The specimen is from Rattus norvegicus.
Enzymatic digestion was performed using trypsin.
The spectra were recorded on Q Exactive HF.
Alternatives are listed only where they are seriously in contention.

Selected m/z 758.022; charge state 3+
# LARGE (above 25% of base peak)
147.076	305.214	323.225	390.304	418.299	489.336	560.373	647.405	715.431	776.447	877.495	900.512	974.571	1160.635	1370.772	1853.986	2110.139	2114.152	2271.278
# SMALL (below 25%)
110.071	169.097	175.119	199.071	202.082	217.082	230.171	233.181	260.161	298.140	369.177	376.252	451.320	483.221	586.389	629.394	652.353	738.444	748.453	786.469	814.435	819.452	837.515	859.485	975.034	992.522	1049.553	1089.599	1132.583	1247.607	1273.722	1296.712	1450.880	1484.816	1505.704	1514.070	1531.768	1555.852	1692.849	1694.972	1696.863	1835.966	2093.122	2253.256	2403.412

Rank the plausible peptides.
(tmtpro)-ALASETN(deam)GTDSNGSNSSNIQ
Est. probability: 99%

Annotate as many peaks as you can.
{"y1": 147.076, "b5": 776.447, "b3": 560.373, "b6": 877.495, "b4": 647.405, "b2": 489.336, "tag ion": 305.214, "b8": 1049.553, "b1": 376.252, "b4-H2O": 629.394, "y2": 260.161, "b7": 992.522, "a5": 748.453, "b10-H2O": 1247.607, "b6-H2O": 859.485, "b13-H2O": 1505.704, "b9-H2O": 1132.583}

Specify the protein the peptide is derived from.
Protein phosphatase 3 catalytic subunit alpha (Ppp3ca, P63329), residues 502 to 521.

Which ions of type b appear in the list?
b1, b2, b3, b4, b5, b6, b7 and b8.